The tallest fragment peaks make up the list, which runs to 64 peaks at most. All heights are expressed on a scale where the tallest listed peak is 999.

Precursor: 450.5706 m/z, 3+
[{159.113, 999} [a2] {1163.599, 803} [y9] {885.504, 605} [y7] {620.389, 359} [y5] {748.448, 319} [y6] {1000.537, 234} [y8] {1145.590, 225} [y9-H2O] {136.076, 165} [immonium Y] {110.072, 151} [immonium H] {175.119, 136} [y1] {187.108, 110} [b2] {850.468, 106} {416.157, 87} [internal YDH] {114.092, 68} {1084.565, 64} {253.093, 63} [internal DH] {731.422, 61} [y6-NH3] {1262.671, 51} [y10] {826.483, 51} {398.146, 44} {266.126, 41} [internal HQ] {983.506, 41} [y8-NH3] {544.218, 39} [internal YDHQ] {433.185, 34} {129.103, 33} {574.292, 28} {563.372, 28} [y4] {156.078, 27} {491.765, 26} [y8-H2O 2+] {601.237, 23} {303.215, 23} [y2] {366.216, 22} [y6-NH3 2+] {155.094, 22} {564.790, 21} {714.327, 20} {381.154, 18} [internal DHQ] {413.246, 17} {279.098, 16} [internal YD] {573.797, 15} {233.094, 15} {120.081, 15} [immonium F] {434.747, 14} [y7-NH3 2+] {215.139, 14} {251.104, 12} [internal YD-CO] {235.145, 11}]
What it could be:
1. SVYDHQGIFKR (confidence 99%)
Molecular formula: C61H92N18O17
Precursor error: +0.9 ppm
Matched intensity: 88%
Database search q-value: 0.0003
Species: Homo sapiens
Precursor neutral mass: 1348.690 Da
Residues the ladder does not order: I8-F9

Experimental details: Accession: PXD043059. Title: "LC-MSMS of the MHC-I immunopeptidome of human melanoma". Source organism: Homo sapiens. Sample details: extract: MHC class I immunoprecipitated peptides. No digest: the peptides were measured without adding a protease. Instrument of acquisition: orbitrap.